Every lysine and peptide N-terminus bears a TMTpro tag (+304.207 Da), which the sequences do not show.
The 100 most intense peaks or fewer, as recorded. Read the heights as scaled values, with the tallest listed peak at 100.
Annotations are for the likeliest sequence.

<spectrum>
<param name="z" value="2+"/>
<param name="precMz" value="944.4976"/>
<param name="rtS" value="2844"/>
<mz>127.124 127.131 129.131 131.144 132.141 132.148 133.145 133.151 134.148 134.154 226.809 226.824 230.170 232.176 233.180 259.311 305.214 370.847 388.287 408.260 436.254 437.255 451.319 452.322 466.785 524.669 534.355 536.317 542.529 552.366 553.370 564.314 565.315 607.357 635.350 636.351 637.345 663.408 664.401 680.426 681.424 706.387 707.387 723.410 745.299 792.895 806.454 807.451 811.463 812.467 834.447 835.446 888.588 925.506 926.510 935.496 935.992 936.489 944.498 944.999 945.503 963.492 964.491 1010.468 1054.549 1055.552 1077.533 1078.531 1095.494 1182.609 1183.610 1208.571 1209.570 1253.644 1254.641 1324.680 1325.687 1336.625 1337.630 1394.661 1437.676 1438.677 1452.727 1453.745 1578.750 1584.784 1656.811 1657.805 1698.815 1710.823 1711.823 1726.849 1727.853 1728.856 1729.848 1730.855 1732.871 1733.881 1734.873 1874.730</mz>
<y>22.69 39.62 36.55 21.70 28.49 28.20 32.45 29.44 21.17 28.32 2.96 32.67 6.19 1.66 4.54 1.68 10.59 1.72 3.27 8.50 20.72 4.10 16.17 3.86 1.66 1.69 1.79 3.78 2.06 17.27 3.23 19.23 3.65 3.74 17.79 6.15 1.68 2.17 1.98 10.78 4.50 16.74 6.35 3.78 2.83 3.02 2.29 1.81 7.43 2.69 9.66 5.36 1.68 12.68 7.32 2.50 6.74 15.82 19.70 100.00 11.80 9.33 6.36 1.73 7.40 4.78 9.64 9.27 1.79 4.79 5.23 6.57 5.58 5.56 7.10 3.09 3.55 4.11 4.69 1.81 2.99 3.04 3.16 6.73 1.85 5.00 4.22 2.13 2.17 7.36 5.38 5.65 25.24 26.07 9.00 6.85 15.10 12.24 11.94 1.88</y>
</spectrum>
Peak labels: y1 +K (451.32); y2 +T (552.37); y3 +Q (680.43); y4 +M (811.46); y5 +N (925.51); y6 +E (1054.55); y7 +Q (1182.61); y8 +A (1253.64); y9 +A (1324.68); y10 +Q (1452.73); b1 +M (436.25); b2 +Q (564.31); b3 +A (635.35); b4 +A (706.39); b5 +Q (834.45); b6 +E (963.49); b7 +N (1077.53); b8 +M (1208.57); b9 +Q (1336.63); b10 +T (1437.68); y2-H2O (534.36); a1 (408.26); a2 (536.32); a3 (607.36); a5 (806.45); parent-H2O^2 (935.50); parent-NH3^2 (935.99); parent^2 (944.50); whole tag (305.21); tag reporter (127.12); tag reporter (127.13); tag reporter (129.13); tag reporter (131.14); tag reporter (132.14); tag reporter (132.15); tag reporter (133.15); tag reporter (133.15); tag reporter (134.15); tag reporter (134.15); b1 13C (437.26); y1 13C (452.32); y2 13C (553.37); b2 13C (565.32); b3 13C (636.35); y3 13C (681.42); b4 13C (707.39); a5 13C (807.45); y4 13C (812.47); b5 13C (835.45); y5 13C (926.51); b6 13C (964.49); y6 13C (1055.55); b7 13C (1078.53); y7 13C (1183.61); b8 13C (1209.57); y8 13C (1254.64); y9 13C (1325.69); b9 13C (1337.63); b10 13C (1438.68)
Suggested sequence: MQAAQENMQTK
How sure: firm, 99%
PTMs: only the fixed ones
Theoretical neutral mass: 1886.9839 Da
Mass error: -1.7 ppm
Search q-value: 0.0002
Protein match: Uncharacterized protein (Bd0161, Q6MRC7)
Location: 384-394
Organism: Bdellovibrio bacteriovorus

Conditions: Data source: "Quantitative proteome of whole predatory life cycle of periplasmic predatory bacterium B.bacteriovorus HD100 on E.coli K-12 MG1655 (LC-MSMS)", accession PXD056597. Organism: Bdellovibrio bacteriovorus HD100. Recorded for this sample: strain: HD100 and K-12 MG1655; material: cell pellet; genotype: wild type; medium: Ca/HEPES buffer. The sample was digested using trypsin. Mass spectrometer: Orbitrap Fusion Lumos.